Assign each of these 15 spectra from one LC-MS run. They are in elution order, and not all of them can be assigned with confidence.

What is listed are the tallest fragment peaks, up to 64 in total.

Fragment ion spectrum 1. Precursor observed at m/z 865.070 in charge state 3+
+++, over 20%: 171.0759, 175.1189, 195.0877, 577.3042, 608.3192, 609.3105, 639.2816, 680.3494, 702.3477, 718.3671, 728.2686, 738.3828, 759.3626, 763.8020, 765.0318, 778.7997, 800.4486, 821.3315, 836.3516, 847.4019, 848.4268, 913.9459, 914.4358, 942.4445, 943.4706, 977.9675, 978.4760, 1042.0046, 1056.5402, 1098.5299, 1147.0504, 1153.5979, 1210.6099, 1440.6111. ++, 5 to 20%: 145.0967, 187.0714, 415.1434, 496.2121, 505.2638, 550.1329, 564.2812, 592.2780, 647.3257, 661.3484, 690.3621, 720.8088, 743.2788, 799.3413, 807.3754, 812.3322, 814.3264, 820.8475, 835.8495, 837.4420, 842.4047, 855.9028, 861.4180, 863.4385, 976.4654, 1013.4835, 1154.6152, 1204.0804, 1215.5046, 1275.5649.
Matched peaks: none made
Shortlist: unassigned
Neutral mass: 2592.188 Da

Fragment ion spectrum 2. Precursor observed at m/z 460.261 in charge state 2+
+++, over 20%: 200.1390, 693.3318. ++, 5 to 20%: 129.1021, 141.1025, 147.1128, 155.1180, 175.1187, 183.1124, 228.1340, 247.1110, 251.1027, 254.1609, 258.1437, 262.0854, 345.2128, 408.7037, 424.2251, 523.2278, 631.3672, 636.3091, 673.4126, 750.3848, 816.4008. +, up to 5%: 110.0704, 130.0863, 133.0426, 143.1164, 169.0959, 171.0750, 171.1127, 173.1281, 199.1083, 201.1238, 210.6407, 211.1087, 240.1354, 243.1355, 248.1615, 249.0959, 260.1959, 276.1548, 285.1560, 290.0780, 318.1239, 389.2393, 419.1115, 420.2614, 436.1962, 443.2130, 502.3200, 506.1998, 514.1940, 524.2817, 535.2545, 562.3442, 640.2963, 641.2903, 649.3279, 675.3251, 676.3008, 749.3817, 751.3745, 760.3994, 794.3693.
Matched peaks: none made
Shortlist: no peptide assigned
Neutral mass: 918.507 Da

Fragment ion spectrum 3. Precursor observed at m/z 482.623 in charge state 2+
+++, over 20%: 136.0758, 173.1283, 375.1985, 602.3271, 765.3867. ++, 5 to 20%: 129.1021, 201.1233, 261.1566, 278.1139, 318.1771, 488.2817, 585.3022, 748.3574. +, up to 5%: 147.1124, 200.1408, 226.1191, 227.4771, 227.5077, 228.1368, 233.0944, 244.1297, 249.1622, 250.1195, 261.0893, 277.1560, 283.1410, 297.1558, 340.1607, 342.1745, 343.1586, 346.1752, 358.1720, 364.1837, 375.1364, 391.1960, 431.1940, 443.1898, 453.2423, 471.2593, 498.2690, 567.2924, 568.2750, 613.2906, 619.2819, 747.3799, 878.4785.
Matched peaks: none made
Shortlist: no confident match
Neutral mass: 963.231 Da
Several fragments fit a peptide of similar m/z: SLYNLGGNK (2+, m/z 483.25): y1 147.1124, b2 201.1233, y2 261.1566, y3 318.1771, b3 364.1837, y4 375.1985, y5 488.2817, y6 602.3271, y7 765.3867, y8 878.4785

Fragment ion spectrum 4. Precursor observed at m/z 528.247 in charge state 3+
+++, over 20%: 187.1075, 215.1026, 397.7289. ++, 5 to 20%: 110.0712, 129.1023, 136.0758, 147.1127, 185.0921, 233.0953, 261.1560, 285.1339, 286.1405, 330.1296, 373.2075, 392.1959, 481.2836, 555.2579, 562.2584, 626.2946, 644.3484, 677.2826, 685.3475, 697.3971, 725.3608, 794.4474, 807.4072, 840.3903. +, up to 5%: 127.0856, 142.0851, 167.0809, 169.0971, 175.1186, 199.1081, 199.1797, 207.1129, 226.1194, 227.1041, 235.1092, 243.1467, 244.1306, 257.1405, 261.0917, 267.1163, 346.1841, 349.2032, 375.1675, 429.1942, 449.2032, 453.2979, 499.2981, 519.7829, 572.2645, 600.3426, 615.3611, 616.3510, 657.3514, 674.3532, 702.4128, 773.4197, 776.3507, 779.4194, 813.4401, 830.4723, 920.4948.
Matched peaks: none made
Shortlist: not identified
Neutral mass: 1581.719 Da
Several fragments fit a peptide of similar m/z: DVDVAYMNK (2+, m/z 527.75): y1 147.1127, b2 215.1026, y2 261.1560, b3 330.1296, y3 392.1959, y4 555.2579, y5 626.2946, y6 725.3608, y7 840.3903

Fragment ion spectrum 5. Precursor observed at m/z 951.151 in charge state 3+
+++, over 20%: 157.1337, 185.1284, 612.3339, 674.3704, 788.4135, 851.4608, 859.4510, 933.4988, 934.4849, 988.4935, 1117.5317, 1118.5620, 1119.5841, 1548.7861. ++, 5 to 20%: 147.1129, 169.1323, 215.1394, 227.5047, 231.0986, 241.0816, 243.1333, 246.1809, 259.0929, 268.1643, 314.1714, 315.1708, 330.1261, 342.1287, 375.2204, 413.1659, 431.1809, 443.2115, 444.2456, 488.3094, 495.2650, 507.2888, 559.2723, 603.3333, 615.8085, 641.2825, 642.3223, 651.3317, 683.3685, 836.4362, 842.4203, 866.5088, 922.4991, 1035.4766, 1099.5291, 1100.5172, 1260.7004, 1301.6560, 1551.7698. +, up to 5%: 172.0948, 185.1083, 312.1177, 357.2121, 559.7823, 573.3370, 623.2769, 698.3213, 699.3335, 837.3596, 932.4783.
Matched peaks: none made
Shortlist: none found
Neutral mass: 2850.431 Da

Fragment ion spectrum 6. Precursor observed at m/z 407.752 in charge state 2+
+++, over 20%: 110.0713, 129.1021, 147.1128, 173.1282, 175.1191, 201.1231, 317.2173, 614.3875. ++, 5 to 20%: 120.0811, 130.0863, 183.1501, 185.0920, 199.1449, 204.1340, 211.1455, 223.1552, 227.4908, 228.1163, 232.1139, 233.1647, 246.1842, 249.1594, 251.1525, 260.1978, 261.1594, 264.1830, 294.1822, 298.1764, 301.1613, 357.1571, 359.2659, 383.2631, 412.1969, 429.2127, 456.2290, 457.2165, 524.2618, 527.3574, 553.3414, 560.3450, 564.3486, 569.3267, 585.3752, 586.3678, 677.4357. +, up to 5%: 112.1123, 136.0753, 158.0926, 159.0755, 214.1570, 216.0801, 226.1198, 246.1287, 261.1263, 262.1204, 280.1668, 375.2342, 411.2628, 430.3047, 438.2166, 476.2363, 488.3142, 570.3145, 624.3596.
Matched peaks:
y1 +K	147.1128
y2 +G	204.1340
y3 +I	317.2173
y4 +I	430.3047
y5 +P	527.3574
y5²⁺	264.1830
y6 +S	614.3875
b2 +SL	201.1231
y1-H2O	129.1021
y1-NH3	130.0863
a2	173.1282
int. LSP-H2O	280.1668
int. LSP	298.1764
int. LSPI	411.2628
Shortlist:
1) SLSPIIGK: 0.90
Chemical formula: C37H67N9O11
Neutral mass: 813.489 Da

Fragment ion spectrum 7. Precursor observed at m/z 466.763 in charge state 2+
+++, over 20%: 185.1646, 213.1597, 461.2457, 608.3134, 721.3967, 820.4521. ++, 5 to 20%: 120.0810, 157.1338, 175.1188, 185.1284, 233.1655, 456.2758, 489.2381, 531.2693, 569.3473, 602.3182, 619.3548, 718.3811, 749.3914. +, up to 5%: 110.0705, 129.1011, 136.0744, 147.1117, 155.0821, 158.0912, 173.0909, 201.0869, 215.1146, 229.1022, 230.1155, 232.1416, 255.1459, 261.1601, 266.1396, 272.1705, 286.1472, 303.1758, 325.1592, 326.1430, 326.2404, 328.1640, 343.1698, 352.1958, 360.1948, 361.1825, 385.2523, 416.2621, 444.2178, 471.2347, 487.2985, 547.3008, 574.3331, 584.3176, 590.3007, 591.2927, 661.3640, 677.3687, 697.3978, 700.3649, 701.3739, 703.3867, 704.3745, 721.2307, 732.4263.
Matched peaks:
y1 +R	175.1188
y2 +P	272.1705
y3 +L	385.2523
y5 +YA	619.3548
b2 +EA	201.0869
b6	661.3640
y1-NH3	158.0912
y2-NH3	255.1459
a2	173.0909
Imm-Y	136.0744
Shortlist:
1) EAIYALPR: 0.50
2) something else: 0.50
Neutral mass: 931.511 Da
Looks chimeric with: IVIFTQGR (2+, m/z 467.28): b2 213.1597, y2 232.1416, b3 326.2404, y4 461.2457, y5 608.3134, y6 721.3967

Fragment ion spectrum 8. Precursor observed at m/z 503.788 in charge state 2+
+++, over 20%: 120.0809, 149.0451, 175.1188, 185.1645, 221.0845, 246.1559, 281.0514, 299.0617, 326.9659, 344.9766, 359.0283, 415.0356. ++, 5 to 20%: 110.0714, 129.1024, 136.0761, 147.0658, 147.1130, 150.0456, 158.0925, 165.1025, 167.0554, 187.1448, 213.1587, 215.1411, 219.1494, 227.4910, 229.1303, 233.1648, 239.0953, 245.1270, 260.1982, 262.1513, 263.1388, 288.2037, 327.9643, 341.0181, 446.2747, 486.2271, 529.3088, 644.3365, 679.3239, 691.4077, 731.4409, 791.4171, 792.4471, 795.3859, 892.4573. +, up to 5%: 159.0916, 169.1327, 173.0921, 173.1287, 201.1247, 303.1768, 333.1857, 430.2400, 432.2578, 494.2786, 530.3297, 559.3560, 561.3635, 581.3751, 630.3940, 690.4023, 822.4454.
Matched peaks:
y1 +R	175.1188
y2 +S	262.1513
y4 +AL	446.2747
y5 +L	559.3560
y6 +A	630.3940
y7 +T	731.4409
y1-NH3	158.0925
y2-NH3	245.1270
Imm-F	120.0809
Shortlist:
1) FQTALALSR: 0.90
Chemical formula: C45H75N13O13
Neutral mass: 1005.561 Da

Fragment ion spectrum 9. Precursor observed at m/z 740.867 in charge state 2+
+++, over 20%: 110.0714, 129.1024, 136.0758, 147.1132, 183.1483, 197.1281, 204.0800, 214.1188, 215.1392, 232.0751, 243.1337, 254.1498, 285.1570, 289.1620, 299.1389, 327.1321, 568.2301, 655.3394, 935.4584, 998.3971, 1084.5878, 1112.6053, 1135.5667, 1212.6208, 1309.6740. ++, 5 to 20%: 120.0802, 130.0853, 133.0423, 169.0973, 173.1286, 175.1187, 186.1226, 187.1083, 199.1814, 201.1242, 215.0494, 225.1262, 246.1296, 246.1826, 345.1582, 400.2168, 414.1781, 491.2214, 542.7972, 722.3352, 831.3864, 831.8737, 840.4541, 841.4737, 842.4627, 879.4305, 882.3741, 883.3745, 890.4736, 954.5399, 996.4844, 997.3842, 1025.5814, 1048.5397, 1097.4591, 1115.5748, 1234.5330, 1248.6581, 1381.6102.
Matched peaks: none made
Shortlist: unknown
Neutral mass: 1479.719 Da

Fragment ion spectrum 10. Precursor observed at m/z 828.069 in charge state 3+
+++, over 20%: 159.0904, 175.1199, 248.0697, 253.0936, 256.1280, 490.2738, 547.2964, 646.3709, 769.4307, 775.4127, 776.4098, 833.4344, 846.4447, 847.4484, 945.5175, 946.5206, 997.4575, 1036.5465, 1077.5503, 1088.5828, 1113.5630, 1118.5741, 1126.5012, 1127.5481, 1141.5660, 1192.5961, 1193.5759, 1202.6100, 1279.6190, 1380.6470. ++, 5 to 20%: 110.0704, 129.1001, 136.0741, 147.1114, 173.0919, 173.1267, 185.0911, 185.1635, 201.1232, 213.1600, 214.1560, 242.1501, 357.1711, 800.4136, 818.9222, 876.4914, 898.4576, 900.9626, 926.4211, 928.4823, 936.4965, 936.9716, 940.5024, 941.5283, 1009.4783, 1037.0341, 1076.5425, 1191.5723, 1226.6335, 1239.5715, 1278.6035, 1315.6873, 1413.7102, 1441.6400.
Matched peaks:
y1 +K	147.1114
y7	876.4914
y9 +PD	1088.5828
y10 +N	1202.6100
y11 +L	1315.6873
y15²⁺	900.9626
y16²⁺ +A	936.4965
y18²⁺ +SL	1036.5465
b2 +SC(cam)	248.0697
y1-H2O	129.1001
Imm-Y	136.0741
Shortlist:
1) SC(cam)YSLADQLELNPDFSRPNKK: 0.90
Chemical formula: C107H168N30O36S
Neutral mass: 2481.185 Da

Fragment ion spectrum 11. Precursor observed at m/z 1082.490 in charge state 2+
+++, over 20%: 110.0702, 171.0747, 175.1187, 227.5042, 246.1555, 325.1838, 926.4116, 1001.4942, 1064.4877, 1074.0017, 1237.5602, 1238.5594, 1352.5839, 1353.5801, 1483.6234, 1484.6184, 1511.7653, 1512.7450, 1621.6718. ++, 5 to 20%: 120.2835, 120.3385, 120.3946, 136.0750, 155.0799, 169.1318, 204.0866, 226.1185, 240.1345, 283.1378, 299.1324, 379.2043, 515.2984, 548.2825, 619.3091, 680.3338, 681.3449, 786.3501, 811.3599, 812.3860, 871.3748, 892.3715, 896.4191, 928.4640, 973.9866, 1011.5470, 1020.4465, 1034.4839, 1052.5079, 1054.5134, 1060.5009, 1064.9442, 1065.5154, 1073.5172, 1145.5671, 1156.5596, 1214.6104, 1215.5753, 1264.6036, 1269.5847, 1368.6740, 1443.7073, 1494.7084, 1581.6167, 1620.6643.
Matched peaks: none made
Shortlist: no peptide assigned
Neutral mass: 2162.965 Da

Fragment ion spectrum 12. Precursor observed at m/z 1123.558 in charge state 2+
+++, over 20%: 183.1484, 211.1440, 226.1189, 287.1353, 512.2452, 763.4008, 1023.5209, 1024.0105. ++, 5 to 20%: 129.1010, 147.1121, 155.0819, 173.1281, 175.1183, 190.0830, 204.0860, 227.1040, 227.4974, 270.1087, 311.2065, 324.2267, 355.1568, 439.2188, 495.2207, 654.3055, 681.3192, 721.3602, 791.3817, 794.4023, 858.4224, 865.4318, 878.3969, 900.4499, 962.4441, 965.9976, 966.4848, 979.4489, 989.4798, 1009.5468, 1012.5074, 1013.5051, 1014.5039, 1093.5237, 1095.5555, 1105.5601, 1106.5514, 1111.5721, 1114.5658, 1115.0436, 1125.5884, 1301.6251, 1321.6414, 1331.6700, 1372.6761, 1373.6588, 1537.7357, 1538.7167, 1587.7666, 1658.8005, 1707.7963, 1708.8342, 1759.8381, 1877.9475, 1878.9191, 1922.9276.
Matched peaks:
y1 +K	147.1121
y6	654.3055
y7 +H	791.3817
y8 +S	878.3969
y9 +T	979.4489
y12 +TQI	1321.6414
y14 +SE	1537.7357
y16 +GL	1707.7963
y18 +GL	1877.9475
y20²⁺ +PA	1023.5209
y1-H2O	129.1010
y19-H2O²⁺	965.9976
y19-NH3²⁺	966.4848
y20-H2O²⁺	1014.5039
a2	173.1281
p-H2O²⁺	1114.5658
p-NH3²⁺	1115.0436
int. PAG	226.1189
Shortlist:
1) SLPAGLGLSETQITSHGFDSTK: 0.90
Chemical formula: C97H156N26O35
Neutral mass: 2245.101 Da

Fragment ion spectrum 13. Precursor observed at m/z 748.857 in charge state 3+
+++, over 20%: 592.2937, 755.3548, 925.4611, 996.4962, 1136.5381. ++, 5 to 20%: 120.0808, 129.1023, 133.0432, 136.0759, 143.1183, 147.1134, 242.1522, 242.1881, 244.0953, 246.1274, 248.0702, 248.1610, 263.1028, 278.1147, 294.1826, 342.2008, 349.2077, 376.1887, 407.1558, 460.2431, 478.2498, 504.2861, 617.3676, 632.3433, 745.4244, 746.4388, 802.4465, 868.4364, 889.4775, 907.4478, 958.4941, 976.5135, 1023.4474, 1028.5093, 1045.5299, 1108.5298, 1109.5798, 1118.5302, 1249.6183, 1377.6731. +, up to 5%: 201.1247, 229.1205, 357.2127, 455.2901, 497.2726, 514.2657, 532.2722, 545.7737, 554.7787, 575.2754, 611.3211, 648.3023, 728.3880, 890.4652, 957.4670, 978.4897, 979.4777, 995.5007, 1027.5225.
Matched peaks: none made
Shortlist: not identified
Neutral mass: 2243.549 Da
Several fragments fit a peptide of similar m/z: IKDFLQGSSC(cam)IAGIYNETTK (3+, m/z 749.04): y1 147.1134, b2 242.1881, y2 248.1610, y3 349.2077, b3 357.2127, y4 478.2498, y5 592.2937, b5 617.3676, b6 745.4244, y6 755.3548, b7 802.4465, y7 868.4364, b8 889.4775, y8 925.4611, b9 976.5135, y9 996.4962, y10 1109.5798, b10 1136.5381, b11 1249.6183

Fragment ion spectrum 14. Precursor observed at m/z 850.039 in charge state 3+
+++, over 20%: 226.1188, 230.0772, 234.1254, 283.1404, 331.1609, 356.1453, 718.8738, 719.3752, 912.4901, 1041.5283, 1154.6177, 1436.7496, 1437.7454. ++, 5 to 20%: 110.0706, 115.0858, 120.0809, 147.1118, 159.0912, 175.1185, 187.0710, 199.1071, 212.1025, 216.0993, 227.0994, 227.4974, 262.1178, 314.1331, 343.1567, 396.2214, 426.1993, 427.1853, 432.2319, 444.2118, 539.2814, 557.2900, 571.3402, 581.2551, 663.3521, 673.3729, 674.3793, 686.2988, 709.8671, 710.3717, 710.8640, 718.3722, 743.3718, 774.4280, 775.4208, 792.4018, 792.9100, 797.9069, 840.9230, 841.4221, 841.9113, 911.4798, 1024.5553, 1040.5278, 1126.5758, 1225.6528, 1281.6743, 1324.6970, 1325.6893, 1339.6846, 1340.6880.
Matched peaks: none made
Shortlist: no confident match
Neutral mass: 2547.095 Da

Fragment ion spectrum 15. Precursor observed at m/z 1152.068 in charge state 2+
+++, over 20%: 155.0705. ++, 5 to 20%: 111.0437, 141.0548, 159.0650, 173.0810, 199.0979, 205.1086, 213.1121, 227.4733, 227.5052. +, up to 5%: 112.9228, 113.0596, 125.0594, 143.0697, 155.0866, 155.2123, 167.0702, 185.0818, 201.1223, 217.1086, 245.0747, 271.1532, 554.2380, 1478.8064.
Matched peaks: none made
Shortlist: unassigned
Neutral mass: 2302.121 Da

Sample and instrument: Taxonomy: Bos taurus. The sample: strain: Holstein; material: rumen epithelium. The digest was prepared with trypsin. The measurements used Q Exactive HF as the mass spectrometer and HCD for fragmentation.